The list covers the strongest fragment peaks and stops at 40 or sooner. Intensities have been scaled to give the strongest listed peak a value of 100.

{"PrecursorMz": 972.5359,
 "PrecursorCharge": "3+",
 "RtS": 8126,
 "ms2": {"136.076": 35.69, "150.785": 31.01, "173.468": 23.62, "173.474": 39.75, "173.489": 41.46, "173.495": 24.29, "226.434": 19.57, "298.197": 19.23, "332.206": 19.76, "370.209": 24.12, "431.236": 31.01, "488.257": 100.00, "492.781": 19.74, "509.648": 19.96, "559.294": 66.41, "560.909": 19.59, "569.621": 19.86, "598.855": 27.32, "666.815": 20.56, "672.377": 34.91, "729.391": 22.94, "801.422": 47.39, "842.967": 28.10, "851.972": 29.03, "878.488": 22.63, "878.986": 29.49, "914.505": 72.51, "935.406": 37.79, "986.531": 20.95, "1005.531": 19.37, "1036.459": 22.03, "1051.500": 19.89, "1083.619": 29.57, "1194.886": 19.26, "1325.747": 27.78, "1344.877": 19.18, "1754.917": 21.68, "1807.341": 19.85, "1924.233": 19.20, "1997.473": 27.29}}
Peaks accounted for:
- 431.236: y4+
- 488.257: y5+
- 559.294: y6+
- 672.377: y7+
- 801.422: y8+
- 914.505: y9+
- 370.209: b5+
- 729.391: b8+
- 1083.619: b12+
- 1325.747: b14+
- 136.076: Y immonium
Candidates, best first:
* IGAGAPVYLAAVLEYLTAEVLELAGNAAR	90%
Modified residues: none
Formula: C133H215N33O40
Share of listed intensity explained: 41%
Cleavages seen: 10 of 28
Observed mass: 2914.586 Da
Stretches of unproven order: I1-A5, P6-Y8, L9-V12, L13-E14, Y15-V20, N26-R29

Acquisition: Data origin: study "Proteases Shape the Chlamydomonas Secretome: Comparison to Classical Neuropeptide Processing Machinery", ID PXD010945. Sample organism: Chlamydomonas reinhardtii. Experimental condition: material: soluble secretome of mating gametes; extract: SDS-PAGE gel slice, tryptic digest. Enzymatic digestion was performed using trypsin. The mass spectrometer used for acquisition was Orbitrap Fusion.